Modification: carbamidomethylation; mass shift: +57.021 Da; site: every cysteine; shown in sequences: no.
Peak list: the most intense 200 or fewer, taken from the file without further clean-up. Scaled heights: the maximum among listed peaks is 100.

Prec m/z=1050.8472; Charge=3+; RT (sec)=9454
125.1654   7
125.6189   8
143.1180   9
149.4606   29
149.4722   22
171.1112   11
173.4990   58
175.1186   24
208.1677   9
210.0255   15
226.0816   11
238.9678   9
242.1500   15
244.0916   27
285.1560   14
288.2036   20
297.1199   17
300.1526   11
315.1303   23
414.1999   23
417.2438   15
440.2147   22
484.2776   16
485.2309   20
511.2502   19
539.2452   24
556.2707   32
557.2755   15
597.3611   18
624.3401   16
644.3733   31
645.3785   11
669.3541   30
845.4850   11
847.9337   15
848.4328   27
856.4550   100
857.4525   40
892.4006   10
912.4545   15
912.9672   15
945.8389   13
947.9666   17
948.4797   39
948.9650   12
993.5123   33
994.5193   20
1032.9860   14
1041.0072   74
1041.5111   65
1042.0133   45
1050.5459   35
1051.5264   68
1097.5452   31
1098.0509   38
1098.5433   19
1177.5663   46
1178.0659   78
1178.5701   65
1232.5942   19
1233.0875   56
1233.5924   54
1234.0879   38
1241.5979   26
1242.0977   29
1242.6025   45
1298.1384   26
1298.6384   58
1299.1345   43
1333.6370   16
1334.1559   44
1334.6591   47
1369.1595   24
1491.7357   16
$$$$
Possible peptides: {"GLNEAALQCLGEAEGFIQQQHPDQVEIR": "99%"}
Molecular formula: C134H212N40O46S | Calculated mass: 3149.5200 Da | Organism: Mus musculus | Neutral mass: 3149.520 Da | Order taken from the database: G1-L2, G11-E12, G15-Q20, P22-D23, Q24-V25
Annotation:
| m/z | ion |
|---|---|
| 143.1180 | a(2)+ |
| 171.1112 | b(2)+ |
| 175.1186 | y(1)+ |
| 226.0816 | internal-NE-H2O |
| 242.1500 | internal-LQ |
| 244.0916 | internal-NE |
| 285.1560 | b(3)+ |
| 288.2036 | y(2)+ |
| 297.1199 | internal-NEA-H2O |
| 300.1526 | internal-LGE |
| 315.1303 | internal-NEA |
| 414.1999 | b(4)+ |
| 417.2438 | y(3)+ |
| 440.2147 | internal-PDQV |
| 485.2309 | b(5)+ |
| 539.2452 | b(6)-NH3+ |
| 556.2707 | b(6)+ |
| 557.2755 | b(6)+ 13C |
| 644.3733 | y(5)+ |
| 645.3785 | y(5)+ 13C |
| 669.3541 | b(7)+ |
| 847.9337 | y(14)++ |
| 848.4328 | y(14)++ 13C |
| 856.4550 | y(7)+ |
| 857.4525 | y(7)+ 13C |
| 912.4545 | y(15)++ |
| 947.9666 | y(16)++ |
| 993.5123 | y(8)+ |
| 994.5193 | y(8)+ 13C |
| 1041.0072 | y(18)++ |
| 1041.5111 | y(18)++ 13C |
| 1042.0133 | y(18)++ 13C2 |
| 1097.5452 | y(19)++ |
| 1098.0509 | y(19)++ 13C |
| 1098.5433 | y(19)++ 13C2 |
| 1177.5663 | y(20)++ |
| 1178.0659 | y(20)++ 13C |
| 1178.5701 | y(20)++ 13C2 |
| 1232.5942 | y(10)-NH3+ |
| 1233.0875 | y(21)-NH3++ |
| 1233.5924 | y(21)-NH3++ 13C |
| 1234.0879 | y(21)-NH3++ 13C2 |
| 1241.5979 | y(21)++ |
| 1242.0977 | y(21)++ 13C |
| 1242.6025 | y(21)++ 13C2 |
| 1298.1384 | y(22)++ |
| 1298.6384 | y(22)++ 13C |
| 1299.1345 | y(22)++ 13C2 |
| 1333.6370 | y(23)++ |
| 1369.1595 | y(24)++ |

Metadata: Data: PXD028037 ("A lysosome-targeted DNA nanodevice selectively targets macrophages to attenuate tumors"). The biological material was derived from Mus musculus. Digest: trypsin. Run on Orbitrap Fusion Lumos, fragmented with HCD.